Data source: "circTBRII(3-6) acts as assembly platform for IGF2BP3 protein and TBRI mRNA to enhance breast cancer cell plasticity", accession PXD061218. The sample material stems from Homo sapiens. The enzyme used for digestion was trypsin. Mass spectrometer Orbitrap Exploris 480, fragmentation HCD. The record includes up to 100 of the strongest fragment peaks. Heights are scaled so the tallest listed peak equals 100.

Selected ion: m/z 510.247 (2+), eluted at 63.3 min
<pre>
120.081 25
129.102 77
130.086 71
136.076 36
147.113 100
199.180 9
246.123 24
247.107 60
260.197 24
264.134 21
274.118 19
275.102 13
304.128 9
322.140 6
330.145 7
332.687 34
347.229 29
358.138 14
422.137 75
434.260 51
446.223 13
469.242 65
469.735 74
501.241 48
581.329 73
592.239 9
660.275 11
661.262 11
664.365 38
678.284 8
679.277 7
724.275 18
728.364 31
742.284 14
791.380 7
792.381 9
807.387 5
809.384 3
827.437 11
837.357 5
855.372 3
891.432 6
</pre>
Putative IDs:
1) QYM[Oxidation]FSSLK - almost certain
Modified residues: oxidation on M3; Calculated monoisotopic mass: 1018.4794 Da; Bond coverage: 7 of 7; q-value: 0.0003; Protein: X-ray repair cross-complementing protein 5 (XRCC5, P13010); Location: 432-439; Species: Homo sapiens; Order not fixed by the main ion series: none
Fragment annotation:
  120.081 F immonium
  129.102 y1-H2O
  130.086 y1-NH3
  136.076 Y immonium
  147.113 y1
  260.197 y2
  264.134 a2
  274.118 b2-H2O
  275.102 b2-NH3
  304.128 FSS-H2O internal
  322.140 FSS internal
  347.229 y3
  422.137 b3-NH3
  434.260 y4
  501.241 p-H2O++
  581.329 y5
  664.365 y6-CH4SO
  728.364 y6
  742.284 b6-H2O
  809.384 b7-CH4SO
  855.372 b7-H2O
  891.432 y7